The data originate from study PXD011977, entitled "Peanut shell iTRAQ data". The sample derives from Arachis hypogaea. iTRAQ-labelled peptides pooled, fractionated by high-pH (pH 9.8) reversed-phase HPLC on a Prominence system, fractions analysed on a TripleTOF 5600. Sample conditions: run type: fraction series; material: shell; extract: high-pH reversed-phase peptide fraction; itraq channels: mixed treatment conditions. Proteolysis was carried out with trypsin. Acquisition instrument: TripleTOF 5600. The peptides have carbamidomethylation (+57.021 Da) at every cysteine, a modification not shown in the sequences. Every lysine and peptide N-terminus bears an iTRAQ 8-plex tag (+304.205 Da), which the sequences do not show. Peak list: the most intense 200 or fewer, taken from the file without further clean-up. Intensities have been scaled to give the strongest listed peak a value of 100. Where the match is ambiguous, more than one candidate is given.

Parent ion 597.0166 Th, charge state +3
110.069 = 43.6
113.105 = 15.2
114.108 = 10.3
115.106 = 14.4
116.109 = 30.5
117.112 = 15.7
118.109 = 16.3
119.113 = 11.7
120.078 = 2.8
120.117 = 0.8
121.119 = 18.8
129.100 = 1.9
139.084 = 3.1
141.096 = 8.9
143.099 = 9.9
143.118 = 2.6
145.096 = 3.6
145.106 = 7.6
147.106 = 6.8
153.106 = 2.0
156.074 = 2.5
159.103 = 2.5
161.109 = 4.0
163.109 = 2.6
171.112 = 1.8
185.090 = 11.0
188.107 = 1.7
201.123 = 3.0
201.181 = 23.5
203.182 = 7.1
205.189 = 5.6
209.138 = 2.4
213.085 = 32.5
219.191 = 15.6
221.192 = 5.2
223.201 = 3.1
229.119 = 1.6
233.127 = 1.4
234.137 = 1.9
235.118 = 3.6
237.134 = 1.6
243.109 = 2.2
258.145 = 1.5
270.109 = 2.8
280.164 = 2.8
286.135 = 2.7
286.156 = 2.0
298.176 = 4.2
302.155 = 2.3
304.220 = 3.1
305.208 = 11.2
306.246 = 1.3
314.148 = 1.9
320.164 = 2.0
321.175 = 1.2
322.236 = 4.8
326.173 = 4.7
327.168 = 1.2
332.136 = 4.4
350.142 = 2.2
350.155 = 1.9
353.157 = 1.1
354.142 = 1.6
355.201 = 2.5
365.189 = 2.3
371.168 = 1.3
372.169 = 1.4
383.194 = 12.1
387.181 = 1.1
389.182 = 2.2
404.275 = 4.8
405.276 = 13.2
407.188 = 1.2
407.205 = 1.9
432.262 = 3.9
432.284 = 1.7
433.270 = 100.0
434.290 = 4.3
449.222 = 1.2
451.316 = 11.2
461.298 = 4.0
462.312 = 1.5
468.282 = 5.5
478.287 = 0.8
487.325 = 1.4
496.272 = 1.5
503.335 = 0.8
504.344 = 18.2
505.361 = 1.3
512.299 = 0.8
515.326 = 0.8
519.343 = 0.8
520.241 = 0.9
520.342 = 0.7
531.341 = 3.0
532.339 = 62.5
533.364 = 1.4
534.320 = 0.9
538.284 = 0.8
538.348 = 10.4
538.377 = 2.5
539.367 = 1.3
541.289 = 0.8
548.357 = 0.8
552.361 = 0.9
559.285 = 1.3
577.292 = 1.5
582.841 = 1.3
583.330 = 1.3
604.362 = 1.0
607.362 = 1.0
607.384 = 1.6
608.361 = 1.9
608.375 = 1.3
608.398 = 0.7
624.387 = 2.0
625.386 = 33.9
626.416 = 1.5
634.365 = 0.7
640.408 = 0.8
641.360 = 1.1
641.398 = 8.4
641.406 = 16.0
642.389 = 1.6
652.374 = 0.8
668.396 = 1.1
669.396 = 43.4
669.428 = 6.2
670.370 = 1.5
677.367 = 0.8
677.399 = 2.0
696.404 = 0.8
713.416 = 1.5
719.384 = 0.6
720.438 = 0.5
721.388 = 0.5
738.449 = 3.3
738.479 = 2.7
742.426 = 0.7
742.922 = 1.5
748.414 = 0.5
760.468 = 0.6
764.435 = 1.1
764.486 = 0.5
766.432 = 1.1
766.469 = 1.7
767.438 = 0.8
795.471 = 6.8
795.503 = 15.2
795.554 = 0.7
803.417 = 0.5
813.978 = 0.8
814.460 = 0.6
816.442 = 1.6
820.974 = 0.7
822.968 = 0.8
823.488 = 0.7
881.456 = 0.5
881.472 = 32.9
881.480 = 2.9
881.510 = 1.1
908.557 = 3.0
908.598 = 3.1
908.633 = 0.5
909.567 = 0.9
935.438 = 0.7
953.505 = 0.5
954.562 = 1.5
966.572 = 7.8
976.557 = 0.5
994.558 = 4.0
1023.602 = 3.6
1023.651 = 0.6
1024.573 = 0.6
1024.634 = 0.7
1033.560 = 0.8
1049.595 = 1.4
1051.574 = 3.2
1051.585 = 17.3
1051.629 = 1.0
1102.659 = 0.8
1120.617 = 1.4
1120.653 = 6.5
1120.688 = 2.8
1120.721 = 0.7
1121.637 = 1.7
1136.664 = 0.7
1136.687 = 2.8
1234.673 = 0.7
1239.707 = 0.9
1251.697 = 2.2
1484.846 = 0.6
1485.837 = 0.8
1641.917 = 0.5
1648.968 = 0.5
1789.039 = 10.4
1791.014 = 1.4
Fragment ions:
y1 451.316
y2 538.348
y3 625.386
y4 738.479
y5 795.503
y6 908.557
y7 1023.602
y7²⁺ 512.299
y8 1120.653
b1 433.270
b2 532.339
b3 669.396
b5 881.480
b6 994.558
b7 1051.585
b8²⁺ 582.841
b9 1251.697
y1-NH3 434.290
y2-H2O 520.342
y3-H2O 607.384
y3-NH3 608.361
y8-H2O 1102.659
y9-H2O 1239.707
y10-NH3²⁺ 670.370
b3-NH3 652.374
b6-H2O 976.557
b7-H2O 1033.560
b9-NH3 1234.673
a1 405.276
a2 504.344
a3 641.406
a6 966.572
precursor 1789.039
int(IG-CO) 143.118
int(IG) 171.112
int(PD-CO) 185.090
int(IS) 201.123
int(VH-CO) 209.138
int(PD) 213.085
int(DI) 229.119
int(HP) 235.118
int(VH) 237.134
int(GIS) 258.145
int(PDI) 326.173
int(PDIG) 383.194
Imm-H 110.069
reporter 113.105
reporter 114.108
reporter 115.106
reporter 116.109
reporter 117.112
reporter 118.109
reporter 119.113
reporter 120.117
reporter 121.119
y6 isotope 909.567
Possible identities: {"QVHPDIGISSK": 0.99}
Elemental formula: C65[13C]14H133N21[15N]2O23
Theoretical neutral mass: 1788.0355 Da
Precursor mass error: -4.2 ppm
Bonds covered: 10 of 10
Neutral mass: 1788.028 Da